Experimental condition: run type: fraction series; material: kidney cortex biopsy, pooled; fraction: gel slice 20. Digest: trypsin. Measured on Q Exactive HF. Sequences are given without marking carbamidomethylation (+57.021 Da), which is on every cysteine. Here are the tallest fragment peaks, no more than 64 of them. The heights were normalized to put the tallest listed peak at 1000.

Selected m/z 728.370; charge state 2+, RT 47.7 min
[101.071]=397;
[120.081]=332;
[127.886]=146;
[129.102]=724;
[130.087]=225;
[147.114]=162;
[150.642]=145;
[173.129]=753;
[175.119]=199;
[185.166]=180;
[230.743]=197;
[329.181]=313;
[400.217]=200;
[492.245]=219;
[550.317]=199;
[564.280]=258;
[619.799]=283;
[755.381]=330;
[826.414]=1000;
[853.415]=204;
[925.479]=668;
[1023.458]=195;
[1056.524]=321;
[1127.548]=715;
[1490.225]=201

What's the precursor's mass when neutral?
1454.725 Da, found by subtracting 1.00728 from the m/z and multiplying the difference by 2.

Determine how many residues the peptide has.
The peptide has 13 residues.

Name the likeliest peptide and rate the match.
SLQAMVAHELSNR - 0.99

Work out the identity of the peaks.
101.071: imm. Q
173.129: a2
175.119: y1
329.181: b3
400.217: b4
564.280: y10++
619.799: y11-NH3++
755.381: y6
826.414: y7
925.479: y8
1056.524: y9
1127.548: y10